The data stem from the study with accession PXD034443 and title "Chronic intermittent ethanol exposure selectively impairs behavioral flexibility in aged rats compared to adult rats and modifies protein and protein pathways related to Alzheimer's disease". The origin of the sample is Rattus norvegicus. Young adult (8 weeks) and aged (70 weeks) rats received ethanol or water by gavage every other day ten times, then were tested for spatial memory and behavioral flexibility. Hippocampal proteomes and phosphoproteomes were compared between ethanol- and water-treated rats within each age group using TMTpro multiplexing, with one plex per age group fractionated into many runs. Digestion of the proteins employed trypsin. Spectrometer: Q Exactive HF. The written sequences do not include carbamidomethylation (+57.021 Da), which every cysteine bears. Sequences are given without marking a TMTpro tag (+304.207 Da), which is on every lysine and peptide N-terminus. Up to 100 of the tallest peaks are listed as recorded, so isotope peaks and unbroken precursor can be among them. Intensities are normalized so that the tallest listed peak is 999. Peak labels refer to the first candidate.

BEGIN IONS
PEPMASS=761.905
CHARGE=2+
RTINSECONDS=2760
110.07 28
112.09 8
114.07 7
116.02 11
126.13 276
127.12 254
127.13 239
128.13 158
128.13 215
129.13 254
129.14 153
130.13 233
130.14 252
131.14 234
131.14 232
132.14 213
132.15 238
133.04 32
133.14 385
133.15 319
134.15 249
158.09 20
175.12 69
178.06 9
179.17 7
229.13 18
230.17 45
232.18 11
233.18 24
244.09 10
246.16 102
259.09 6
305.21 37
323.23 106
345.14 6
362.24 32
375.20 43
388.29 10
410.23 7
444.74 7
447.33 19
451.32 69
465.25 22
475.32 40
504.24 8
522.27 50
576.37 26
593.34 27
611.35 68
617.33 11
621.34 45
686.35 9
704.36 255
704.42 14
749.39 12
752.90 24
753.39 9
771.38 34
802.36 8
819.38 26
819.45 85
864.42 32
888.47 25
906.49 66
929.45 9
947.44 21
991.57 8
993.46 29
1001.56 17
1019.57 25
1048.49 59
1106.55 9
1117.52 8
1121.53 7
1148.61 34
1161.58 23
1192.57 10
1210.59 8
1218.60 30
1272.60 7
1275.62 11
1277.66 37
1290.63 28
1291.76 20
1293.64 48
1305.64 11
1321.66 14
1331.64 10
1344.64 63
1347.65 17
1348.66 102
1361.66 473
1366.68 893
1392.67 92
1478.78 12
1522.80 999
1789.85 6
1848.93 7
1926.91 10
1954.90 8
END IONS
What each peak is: 175.12 -> y1; 246.16 -> y2; 375.20 -> y3; 504.24 -> y4; 617.33 -> y5; 704.36 -> y6; 819.38 -> y7; 947.44 -> y8; 1048.49 -> y9; 1161.58 -> y10; 362.24 -> b1; 475.32 -> b2; 576.37 -> b3; 704.42 -> b4; 819.45 -> b5; 906.49 -> b6; 1019.57 -> b7; 1148.61 -> b8; 1277.66 -> b9; 158.09 -> y1-17; 229.13 -> y2-17; 686.35 -> y6-18; 802.36 -> y7-17; 888.47 -> b6-18; 1001.56 -> b7-18; 447.33 -> a2; 991.57 -> a7; 752.90 -> p-18^2+; 1522.80 -> p; 345.14 -> internal TQD; 112.09 -> imm(R-17); 305.21 -> cleaved tag; 126.13 -> reporter ion; 127.12 -> reporter ion; 127.13 -> reporter ion; 128.13 -> reporter ion; 128.13 -> reporter ion; 129.13 -> reporter ion; 129.14 -> reporter ion; 130.13 -> reporter ion; 130.14 -> reporter ion; 131.14 -> reporter ion; 131.14 -> reporter ion; 132.14 -> reporter ion; 132.15 -> reporter ion; 133.14 -> reporter ion; 133.15 -> reporter ion; 134.15 -> reporter ion
Peptide: GITQDSIEEAR - confident
Formula: C57[13C]7H108N16[15N]2O24 | Bond coverage: 10 of 10 | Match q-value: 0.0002 | Observed mass: 1521.795 Da | Stretches of unproven order: none